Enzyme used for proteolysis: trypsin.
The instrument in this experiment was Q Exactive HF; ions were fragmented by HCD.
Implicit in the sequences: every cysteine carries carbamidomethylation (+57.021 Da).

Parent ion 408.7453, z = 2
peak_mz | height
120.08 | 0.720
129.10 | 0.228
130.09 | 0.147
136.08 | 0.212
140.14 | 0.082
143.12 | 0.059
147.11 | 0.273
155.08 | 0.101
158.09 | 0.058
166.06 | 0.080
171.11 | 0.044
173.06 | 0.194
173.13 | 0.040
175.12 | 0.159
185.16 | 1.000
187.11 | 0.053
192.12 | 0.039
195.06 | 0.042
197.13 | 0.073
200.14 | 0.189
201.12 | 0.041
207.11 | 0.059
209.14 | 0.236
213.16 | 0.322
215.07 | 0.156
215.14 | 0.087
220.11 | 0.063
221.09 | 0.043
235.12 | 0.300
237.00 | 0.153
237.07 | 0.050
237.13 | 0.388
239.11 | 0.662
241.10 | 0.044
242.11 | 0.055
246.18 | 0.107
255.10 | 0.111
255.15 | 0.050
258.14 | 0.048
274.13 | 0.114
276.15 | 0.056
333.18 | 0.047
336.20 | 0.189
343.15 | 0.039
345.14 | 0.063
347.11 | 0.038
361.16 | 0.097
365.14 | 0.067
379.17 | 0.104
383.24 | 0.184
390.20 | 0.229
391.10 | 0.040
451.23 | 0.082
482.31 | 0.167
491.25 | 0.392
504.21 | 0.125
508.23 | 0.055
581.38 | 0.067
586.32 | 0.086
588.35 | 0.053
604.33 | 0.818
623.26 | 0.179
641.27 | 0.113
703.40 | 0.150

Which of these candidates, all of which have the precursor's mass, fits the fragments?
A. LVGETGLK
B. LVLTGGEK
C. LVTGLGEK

B: LVLTGGEK. Number of matched b and y ions: 4 for A, 8 for B and 6 for C.

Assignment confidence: confident, 99%
Peak annotations: 185.16 (a2) | 604.33 (y6) | 491.25 (y5) | 213.16 (b2) | 147.11 (y1) | 390.20 (y4) | 129.10 (y1-H2O) | 703.40 (y7) | 130.09 (y1-NH3) | 586.32 (y6-H2O) | 345.14 (int TGGE) | 276.15 (y2) | 258.14 (y2-H2O) | 333.18 (y3)